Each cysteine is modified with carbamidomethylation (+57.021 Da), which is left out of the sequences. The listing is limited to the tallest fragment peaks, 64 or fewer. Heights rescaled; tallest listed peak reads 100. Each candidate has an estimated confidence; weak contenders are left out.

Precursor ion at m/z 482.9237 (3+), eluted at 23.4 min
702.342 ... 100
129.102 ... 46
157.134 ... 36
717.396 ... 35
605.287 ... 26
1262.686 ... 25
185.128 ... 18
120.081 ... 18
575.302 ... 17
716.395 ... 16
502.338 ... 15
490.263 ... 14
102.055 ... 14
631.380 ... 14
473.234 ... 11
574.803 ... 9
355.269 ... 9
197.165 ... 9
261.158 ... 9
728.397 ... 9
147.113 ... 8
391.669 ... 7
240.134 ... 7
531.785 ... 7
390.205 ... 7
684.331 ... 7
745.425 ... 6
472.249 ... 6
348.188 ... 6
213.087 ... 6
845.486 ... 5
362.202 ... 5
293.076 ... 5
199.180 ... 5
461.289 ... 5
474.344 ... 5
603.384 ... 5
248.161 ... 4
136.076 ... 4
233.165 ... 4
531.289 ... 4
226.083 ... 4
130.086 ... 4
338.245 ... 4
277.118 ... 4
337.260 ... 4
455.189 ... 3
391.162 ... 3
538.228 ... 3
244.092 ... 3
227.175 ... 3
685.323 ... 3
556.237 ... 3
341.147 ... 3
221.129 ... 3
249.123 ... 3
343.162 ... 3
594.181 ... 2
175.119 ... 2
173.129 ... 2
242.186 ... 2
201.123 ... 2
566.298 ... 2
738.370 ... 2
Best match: KILFENPDQNTK (confidence 0.99)
Molecular formula: C64H103N17O21 | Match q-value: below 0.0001 | Protein: 26S proteasome regulatory subunit 4 homolog (SMACR_03926, A0A8S8ZW13) | Species: Sordaria macrospora | Neutral mass: 1445.749 Da | Stretches of unproven order: K1-I2
Assigned peaks: {"102.055": "imm(E)", "120.081": "imm(F)", "129.102": "y1-H2O", "130.086": "y1-NH3", "147.113": "y1", "199.180": "int(IL-CO)", "213.087": "int(PD)", "226.083": "int(EN-H2O)", "227.175": "int(IL)", "233.165": "int(LF-CO)", "242.186": "b2", "244.092": "int(EN)", "248.161": "y2", "249.123": "int(FE-CO)", "261.158": "int(LF)", "277.118": "int(FE)", "337.260": "b3-H2O", "338.245": "b3-NH3", "341.147": "int(ENP)", "343.162": "y6-NH3++", "355.269": "b3", "362.202": "y3", "390.205": "int(LFE)", "391.162": "int(FEN)", "455.189": "int(NPDQ)", "472.249": "y4-H2O", "473.234": "y4-NH3", "474.344": "a4", "490.263": "y4", "502.338": "b4", "556.237": "int(PDQNT)", "603.384": "a5", "605.287": "y5", "631.380": "b5", "684.331": "y6-H2O", "702.342": "y6", "728.397": "b6-NH3", "745.425": "b6"}

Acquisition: Taxonomy: Sordaria macrospora. Sample details: strain: R19027 (wild type); genotype: wild type; genome: PRJNA391581; material: mycelium; time: 7 days; medium: BMM liquid medium; method: trypsin digestion, pH 8. For digestion, trypsin was used.